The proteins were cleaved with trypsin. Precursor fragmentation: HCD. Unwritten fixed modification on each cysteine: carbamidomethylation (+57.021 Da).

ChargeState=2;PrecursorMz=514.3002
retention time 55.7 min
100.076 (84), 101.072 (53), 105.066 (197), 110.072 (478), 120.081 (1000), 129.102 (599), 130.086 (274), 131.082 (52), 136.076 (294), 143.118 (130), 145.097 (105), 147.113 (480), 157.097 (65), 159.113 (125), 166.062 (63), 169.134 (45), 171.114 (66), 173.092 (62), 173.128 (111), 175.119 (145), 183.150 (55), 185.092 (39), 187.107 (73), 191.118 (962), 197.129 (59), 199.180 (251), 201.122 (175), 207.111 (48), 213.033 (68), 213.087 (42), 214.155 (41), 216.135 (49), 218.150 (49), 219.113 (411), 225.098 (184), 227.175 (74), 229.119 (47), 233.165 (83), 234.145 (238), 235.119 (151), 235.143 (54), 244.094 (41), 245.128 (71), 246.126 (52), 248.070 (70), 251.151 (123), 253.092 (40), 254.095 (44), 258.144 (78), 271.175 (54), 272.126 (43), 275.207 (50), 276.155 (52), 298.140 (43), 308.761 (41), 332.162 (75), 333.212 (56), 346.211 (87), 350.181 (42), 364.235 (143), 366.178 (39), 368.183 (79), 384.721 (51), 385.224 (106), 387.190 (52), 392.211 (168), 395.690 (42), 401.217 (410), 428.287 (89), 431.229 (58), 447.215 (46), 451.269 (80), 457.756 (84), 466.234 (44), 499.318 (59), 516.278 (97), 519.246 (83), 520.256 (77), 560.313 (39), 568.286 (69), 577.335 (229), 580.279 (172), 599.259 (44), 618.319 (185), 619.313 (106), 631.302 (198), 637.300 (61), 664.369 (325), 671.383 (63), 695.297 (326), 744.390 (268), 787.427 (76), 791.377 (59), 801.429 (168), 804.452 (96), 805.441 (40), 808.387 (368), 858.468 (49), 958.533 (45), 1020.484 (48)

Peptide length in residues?
9 residues in total.

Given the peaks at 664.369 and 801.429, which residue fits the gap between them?
The spacing of 137.060 matches histidine (H), whose residue mass is 137.059.

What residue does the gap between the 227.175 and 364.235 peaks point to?
The spacing comes out at 137.060. That corresponds to histidine (H), residue mass 137.059.

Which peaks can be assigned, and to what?
110.072 H immonium | 120.081 F immonium | 129.102 y1-H2O+ | 130.086 y1-NH3+ | 147.113 y1+ | 199.180 a2+ | 216.135 y2-H2O+ | 227.175 b2+ | 234.145 y2+ | 332.162 int SPF | 333.212 y3+ | 364.235 b3+ | 392.211 y7-H2O++ | 401.217 y7++ | 431.229 int SPFV | 451.269 b4+ | 457.756 y8++ | 560.313 y5-NH3+ | 577.335 y5+ | 664.369 y6+ | 801.429 y7+

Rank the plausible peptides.
  LLHSPFVSK (0.99)

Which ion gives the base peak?
Peak m/z 120.081 -> F immonium: the immonium ion of phenylalanine.

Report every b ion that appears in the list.
b2, b3 and b4.

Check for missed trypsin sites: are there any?
No.